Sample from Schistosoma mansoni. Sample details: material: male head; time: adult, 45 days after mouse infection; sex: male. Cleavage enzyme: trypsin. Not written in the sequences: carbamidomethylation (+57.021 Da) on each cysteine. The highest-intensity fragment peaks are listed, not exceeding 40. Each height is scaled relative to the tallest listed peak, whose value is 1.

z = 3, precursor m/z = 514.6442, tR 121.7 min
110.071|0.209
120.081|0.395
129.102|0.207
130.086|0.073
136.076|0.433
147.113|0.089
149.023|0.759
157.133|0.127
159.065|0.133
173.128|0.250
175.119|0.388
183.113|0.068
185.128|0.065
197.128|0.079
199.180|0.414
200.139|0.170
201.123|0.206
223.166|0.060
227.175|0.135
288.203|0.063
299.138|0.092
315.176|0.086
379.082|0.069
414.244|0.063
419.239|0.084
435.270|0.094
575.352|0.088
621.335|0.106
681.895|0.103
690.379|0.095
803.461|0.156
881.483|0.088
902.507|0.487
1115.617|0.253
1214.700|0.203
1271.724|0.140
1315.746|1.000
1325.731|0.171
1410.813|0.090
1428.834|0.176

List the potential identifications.
LLTVGRPAIGEFLR
Reliability: very high

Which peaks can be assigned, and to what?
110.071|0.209 [none]
120.081|0.395 [imm F]
129.102|0.207 [none]
130.086|0.073 [none]
136.076|0.433 [none]
147.113|0.089 [none]
149.023|0.759 [none]
157.133|0.127 [internal AI-CO]
159.065|0.133 [none]
173.128|0.250 [internal TV-CO]
175.119|0.388 [y1]
183.113|0.068 [internal TV-H2O]
185.128|0.065 [internal AI]
197.128|0.079 [none]
199.180|0.414 [a2]
200.139|0.170 [none]
201.123|0.206 [internal TV]
223.166|0.060 [none]
227.175|0.135 [b2]
288.203|0.063 [y2]
299.138|0.092 [none]
315.176|0.086 [none]
379.082|0.069 [none]
414.244|0.063 [internal TVGR]
419.239|0.084 [none]
435.270|0.094 [y3]
575.352|0.088 [none]
621.335|0.106 [y5]
681.895|0.103 [none]
690.379|0.095 [none]
803.461|0.156 [none]
881.483|0.088 [none]
902.507|0.487 [y8]
1115.617|0.253 [none]
1214.700|0.203 [y11]
1271.724|0.140 [none]
1315.746|1.000 [y12]
1325.731|0.171 [none]
1410.813|0.090 [y13-H2O]
1428.834|0.176 [y13]